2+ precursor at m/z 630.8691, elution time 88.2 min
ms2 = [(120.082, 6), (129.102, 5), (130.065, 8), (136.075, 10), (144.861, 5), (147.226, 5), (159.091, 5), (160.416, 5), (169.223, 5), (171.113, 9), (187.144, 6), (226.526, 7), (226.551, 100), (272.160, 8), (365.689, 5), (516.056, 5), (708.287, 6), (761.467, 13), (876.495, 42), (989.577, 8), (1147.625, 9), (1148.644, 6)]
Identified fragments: imm. F = 120.08 | b(2) = 171.11 | b(3) = 272.16 | y(7) = 761.47 | y(8) = 876.50 | y(9) = 989.58
Leading candidate: IGTLN[Deamidated]GLFVLGR (probable)
Precursor error: -0.1 ppm | Intensity explained: 31% | Backbone bonds with an ion: 4 of 11 | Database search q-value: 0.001 | Precursor neutral mass: 1259.724 Da | Order taken from the database: I1-G2, G6-R12

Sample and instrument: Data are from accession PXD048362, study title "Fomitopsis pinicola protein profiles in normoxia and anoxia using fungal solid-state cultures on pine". The analysed material came from Fomitopsis pinicola. Proteins were proteolysed with trypsin. Recorded on Orbitrap Exploris 480.